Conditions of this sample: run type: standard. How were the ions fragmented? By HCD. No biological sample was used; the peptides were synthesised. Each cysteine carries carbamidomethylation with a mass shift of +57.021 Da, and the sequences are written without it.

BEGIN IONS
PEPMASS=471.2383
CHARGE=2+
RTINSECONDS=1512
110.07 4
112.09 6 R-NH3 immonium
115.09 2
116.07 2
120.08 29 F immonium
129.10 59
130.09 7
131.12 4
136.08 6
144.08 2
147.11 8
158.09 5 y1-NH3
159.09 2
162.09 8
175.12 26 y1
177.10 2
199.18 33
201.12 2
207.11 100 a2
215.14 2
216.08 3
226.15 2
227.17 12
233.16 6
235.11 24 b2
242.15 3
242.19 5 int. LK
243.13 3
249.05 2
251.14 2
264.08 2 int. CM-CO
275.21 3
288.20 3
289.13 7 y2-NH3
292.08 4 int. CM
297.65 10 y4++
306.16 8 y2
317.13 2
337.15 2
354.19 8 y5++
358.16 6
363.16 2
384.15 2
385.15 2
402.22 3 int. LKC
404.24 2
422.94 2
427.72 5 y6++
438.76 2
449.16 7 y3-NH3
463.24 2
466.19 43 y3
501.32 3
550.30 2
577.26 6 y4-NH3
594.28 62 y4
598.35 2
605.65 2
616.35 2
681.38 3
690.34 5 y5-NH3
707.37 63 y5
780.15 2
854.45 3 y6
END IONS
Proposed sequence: SFLKCMR (prob. 99%)
Monoisotopic mass: 940.4623 Da | Precursor mass error: -0.2 ppm | Precursor neutral mass: 940.462 Da